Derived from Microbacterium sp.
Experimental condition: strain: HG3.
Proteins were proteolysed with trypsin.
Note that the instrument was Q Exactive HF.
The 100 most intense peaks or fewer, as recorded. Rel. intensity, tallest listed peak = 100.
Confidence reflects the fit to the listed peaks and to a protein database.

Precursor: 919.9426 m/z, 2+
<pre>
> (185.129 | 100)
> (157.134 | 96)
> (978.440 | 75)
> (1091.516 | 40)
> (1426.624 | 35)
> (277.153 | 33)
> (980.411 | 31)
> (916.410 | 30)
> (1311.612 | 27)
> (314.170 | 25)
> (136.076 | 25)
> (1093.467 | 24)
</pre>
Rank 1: ALEVDGYIAESGTEAEGK
Est. probability: 90%
Modifications: none
Elemental formula: C78H123N19O32
Calculated monoisotopic mass: 1837.8582 Da
Precursor mass error: +6.8 ppm
Fragment annotation: [(136.076, "immonium Y"), (157.134, "a2"), (185.129, "b2"), (277.153, "YI internal"), (314.170, "b3"), (978.440, "y10"), (1091.516, "y11"), (1311.612, "y13"), (1426.624, "y14")]